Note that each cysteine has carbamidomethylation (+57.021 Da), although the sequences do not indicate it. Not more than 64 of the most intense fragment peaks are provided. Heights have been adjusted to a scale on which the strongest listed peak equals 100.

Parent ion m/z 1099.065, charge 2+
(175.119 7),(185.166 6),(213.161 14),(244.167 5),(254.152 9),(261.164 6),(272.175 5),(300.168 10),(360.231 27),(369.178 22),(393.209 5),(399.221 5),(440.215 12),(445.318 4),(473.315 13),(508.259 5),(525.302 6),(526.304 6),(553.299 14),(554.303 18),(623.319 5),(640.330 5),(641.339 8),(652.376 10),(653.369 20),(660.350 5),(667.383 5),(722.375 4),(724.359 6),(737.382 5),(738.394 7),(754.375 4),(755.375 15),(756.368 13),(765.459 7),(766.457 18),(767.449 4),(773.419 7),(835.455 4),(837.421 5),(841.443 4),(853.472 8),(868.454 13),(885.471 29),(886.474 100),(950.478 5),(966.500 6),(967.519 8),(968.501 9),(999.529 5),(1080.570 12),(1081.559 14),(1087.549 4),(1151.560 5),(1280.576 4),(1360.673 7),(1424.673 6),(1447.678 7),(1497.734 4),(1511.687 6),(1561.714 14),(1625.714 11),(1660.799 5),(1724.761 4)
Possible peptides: {"VIFLVNSGSEANELAM[Oxidation]LM[Oxidation]AR": 0.99}
Share of listed intensity explained: 21%; Bond coverage: 11 of 19; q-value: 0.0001; Protein match: Alanine--glyoxylate aminotransferase 2, mitochondrial (AGXT2, Q9BYV1); Location: 163-182; Precursor neutral mass: 2196.115 Da; Order not shown by the fragments: V1-I2, G8-S9, A11-E13, A15-A19
Ions assigned:
b3	360.231
b2	213.161
b4	473.315
y15	1625.714
b13	1360.673
y1	175.119
y13	1424.673
y14	1511.687
y6	724.359
a2	185.166
y16-CH4SO	1660.799
y10	1151.560
y7	837.421
y6-CH4SO	660.350
y11	1280.576
y16	1724.761
a4	445.318

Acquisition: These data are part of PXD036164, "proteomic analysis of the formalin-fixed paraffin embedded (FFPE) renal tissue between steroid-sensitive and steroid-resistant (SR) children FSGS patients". This sample is of Homo sapiens origin. Pediatric focal segmental glomerulosclerosis patients were compared by steroid response to find proteins and pathways linked to steroid resistance. Formalin-fixed paraffin-embedded renal biopsies from steroid-sensitive and steroid-resistant patients were profiled by label-free LC-MS/MS proteomics. Experimental condition: material: kidney biopsy, formalin-fixed paraffin-embedded; clinical group: focal segmental glomerulosclerosis (children). Proteolysis: trypsin. Instrument: Q Exactive HF (fragmentation by HCD).